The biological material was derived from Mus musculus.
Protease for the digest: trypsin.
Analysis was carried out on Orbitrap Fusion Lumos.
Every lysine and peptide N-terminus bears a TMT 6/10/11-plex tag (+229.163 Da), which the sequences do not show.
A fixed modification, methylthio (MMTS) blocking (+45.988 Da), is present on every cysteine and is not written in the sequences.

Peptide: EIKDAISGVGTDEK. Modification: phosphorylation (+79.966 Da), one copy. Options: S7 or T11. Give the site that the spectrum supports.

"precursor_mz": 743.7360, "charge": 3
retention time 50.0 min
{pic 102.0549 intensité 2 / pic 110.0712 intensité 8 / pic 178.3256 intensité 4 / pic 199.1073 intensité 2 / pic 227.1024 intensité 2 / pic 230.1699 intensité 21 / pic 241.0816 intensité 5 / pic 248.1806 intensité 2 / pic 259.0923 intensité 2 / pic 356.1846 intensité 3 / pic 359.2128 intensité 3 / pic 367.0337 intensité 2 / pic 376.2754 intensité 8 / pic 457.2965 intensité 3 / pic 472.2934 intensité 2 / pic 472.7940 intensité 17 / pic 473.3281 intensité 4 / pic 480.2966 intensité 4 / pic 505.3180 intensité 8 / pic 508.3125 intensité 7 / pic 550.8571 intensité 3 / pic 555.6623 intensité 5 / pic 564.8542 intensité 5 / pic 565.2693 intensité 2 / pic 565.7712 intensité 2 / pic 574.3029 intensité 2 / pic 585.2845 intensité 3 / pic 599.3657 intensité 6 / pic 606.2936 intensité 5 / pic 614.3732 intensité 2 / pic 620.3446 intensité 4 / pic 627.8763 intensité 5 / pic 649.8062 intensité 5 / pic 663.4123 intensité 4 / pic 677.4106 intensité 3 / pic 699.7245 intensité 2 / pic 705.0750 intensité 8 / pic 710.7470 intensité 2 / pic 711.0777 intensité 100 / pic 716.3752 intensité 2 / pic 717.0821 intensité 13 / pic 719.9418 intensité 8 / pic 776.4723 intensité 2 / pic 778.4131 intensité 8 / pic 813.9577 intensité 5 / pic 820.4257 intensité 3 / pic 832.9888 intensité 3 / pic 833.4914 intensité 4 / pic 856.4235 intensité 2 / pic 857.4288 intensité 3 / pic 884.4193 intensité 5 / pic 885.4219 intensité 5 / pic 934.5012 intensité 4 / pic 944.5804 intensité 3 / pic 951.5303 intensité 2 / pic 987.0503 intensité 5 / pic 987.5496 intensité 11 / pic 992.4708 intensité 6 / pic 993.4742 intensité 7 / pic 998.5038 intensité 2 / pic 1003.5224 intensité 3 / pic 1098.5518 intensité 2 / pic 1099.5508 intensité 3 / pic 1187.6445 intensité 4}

The ion evidence from y5 at 778.4131 and y7 at 934.5012 matches a modified S7 and not a modification on T11. The modification resides on S7; written in full, EIKDAIS(+79.97)GVGTDEK.

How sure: 0.99
Ion assignments:
376.2754  y1
505.3180  y2
620.3446  y3
778.4131  y5
934.5012  y7
359.2128  b1
472.2934  b2
944.5804  b4
472.7940  b4^2
508.3125  b5^2
564.8542  b6^2
1003.5224  y8-98
1187.6445  y10-98
599.3657  b7-98^2
627.8763  b8-98^2
677.4106  b9-98^2
813.9577  b12-98^2
711.0777  parent-98^3
102.0549  imm. E
230.1699  cleaved tag